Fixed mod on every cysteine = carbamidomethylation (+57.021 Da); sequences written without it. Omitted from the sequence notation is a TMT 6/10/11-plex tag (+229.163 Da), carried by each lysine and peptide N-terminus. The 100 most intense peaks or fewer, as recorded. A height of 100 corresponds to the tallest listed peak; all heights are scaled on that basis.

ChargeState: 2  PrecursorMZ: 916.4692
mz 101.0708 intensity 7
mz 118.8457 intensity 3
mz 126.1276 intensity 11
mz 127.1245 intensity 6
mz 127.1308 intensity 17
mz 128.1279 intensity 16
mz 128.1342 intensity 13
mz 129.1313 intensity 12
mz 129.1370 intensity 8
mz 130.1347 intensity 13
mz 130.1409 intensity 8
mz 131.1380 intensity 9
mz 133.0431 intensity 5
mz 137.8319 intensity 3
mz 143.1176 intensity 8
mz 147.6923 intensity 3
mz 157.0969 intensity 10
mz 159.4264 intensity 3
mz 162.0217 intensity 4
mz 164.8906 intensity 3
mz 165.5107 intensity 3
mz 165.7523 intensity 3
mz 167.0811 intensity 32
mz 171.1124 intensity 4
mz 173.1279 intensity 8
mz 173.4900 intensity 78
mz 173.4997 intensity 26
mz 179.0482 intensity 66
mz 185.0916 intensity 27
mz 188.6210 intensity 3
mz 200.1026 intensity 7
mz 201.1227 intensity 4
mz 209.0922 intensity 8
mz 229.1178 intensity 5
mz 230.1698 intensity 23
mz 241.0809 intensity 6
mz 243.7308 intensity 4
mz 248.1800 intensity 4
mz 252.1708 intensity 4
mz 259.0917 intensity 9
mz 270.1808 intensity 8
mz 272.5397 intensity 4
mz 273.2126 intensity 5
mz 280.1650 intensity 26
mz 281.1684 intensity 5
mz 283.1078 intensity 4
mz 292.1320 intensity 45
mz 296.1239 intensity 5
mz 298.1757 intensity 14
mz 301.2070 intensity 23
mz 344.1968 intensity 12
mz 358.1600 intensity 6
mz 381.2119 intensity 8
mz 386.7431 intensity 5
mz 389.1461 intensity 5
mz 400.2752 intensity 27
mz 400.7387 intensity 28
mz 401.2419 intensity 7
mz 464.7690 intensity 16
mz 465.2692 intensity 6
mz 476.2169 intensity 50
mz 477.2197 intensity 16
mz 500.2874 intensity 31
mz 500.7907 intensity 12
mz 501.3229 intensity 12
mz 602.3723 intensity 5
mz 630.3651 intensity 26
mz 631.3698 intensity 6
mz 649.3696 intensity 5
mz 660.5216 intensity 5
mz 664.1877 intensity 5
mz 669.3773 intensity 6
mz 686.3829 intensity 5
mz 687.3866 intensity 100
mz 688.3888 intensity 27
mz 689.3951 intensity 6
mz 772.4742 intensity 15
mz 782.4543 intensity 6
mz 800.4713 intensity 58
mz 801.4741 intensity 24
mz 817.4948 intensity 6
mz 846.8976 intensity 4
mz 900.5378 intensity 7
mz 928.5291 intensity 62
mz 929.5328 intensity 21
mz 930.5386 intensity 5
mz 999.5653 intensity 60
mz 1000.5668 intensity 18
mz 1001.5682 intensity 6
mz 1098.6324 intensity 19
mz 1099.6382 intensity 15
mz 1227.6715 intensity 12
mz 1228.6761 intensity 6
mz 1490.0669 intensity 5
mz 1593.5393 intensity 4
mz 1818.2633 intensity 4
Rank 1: AVTEGIQAVEEPSIC - 0.99
Mods: only the fixed ones | Calculated monoisotopic mass: 1830.9236 Da | Matched intensity: 76% | Measured neutral mass: 1830.924 Da
Annotation:
m/z 101.0708: imm Q
m/z 126.1276: reporter ion
m/z 127.1245: reporter ion
m/z 127.1308: reporter ion
m/z 128.1279: reporter ion
m/z 128.1342: reporter ion
m/z 129.1313: reporter ion
m/z 129.1370: reporter ion
m/z 130.1347: reporter ion
m/z 130.1409: reporter ion
m/z 131.1380: reporter ion
m/z 133.0431: imm C(cam)
m/z 143.1176: int(GI-CO)
m/z 157.0969: int(PS-CO)
m/z 167.0811: int(PS-H2O)
m/z 171.1124: int(GI)
m/z 173.1279: int(VT-CO)
m/z 179.0482: y1
m/z 185.0916: int(PS)
m/z 200.1026: int(QA)
m/z 201.1227: int(VT)
m/z 229.1178: int(VE)
m/z 230.1698: tag ion
m/z 241.0809: int(EE-H2O)
m/z 259.0917: int(EE)
m/z 273.2126: a1
m/z 280.1650: int(PSI-H2O)
m/z 281.1684: int(PSI-H2O) iso1
m/z 292.1320: y2
m/z 298.1757: int(PSI)
m/z 301.2070: b1
m/z 358.1600: int(VEE)
m/z 400.2752: b2
m/z 476.2169: y4
m/z 477.2197: y4 iso1
m/z 501.3229: b3
m/z 602.3723: a4
m/z 630.3651: b4
m/z 631.3698: b4 iso1
m/z 669.3773: b5-H2O
m/z 687.3866: b5
m/z 688.3888: b5 iso1
m/z 689.3951: b5 iso2
m/z 772.4742: a6
m/z 782.4543: b6-H2O
m/z 800.4713: b6
m/z 801.4741: b6 iso1
m/z 900.5378: a7
m/z 928.5291: b7
m/z 929.5328: b7 iso1
m/z 930.5386: b7 iso2
m/z 999.5653: b8
m/z 1000.5668: b8 iso1
m/z 1001.5682: b8 iso2
m/z 1098.6324: b9
m/z 1099.6382: b9 iso1
m/z 1227.6715: b10
m/z 1228.6761: b10 iso1

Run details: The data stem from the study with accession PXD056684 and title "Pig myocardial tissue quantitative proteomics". organism=Sus scrofa domesticus. Recorded for this sample: strain: Large White; material: myocardial tissue. The enzyme used for digestion was trypsin. Spectra were recorded on Orbitrap Fusion using HCD fragmentation.